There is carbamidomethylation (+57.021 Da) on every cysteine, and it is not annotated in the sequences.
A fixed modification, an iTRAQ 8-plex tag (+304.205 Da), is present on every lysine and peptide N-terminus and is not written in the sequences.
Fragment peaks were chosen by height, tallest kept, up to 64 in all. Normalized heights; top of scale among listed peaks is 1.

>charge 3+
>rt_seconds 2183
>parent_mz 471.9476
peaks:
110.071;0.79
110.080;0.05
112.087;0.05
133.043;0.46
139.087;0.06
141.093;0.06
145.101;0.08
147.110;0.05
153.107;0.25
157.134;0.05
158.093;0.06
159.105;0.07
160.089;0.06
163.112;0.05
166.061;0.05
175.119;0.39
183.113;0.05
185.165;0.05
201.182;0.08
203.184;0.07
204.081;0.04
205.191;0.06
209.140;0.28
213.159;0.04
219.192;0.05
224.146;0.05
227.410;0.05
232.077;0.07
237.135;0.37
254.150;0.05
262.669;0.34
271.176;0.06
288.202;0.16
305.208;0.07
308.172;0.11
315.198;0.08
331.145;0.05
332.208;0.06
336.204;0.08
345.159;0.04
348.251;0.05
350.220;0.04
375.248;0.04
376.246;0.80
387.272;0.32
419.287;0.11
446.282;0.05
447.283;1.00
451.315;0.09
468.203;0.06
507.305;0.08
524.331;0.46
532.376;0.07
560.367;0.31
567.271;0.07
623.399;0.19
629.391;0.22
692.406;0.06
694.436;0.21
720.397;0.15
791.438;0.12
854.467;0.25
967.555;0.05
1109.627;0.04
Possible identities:
#1 AALCAVHVIR [99%]
Chemical formula: C55[13C]7H108N19[15N]O15S | Bonds covered: 9 of 9 | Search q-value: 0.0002 | Precursor neutral mass: 1412.821 Da
Explained peaks: 110.071 (Imm-H), 112.087 (Imm-R-NH3), 133.043 (Imm-C(cam)), 158.093 (y1-NH3), 175.119 (y1), 185.165 (int(VI-CO)), 204.081 (int(CA-CO)), 209.140 (int(VH-CO)), 213.159 (int(VI)), 232.077 (int(CA)), 237.135 (int(VH)), 262.669 (y4²⁺), 271.176 (y2-NH3), 288.202 (y2), 308.172 (int(AVH)), 331.145 (int(CAV)), 336.204 (int(VHV)), 345.159 (int(ALC)), 348.251 (a1), 350.220 (int(HVI)), 376.246 (b1), 387.272 (y3), 419.287 (a2), 447.283 (b2), 468.203 (int(CAVH)), 507.305 (y4-NH3), 524.331 (y4), 532.376 (a3), 560.367 (b3), 623.399 (y5), 692.406 (a4), 694.436 (y6), 720.397 (b4), 791.438 (b5), 854.467 (y7), 967.555 (y8)

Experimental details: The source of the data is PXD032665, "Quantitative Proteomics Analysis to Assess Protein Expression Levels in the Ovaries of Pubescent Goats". Organism: Capra hircus. Sample details: strain: Anhui white goat; material: ovary; itraq mix: prepubertal and pubertal ovaries. Cleaved with trypsin. The instrument was Q Exactive HF.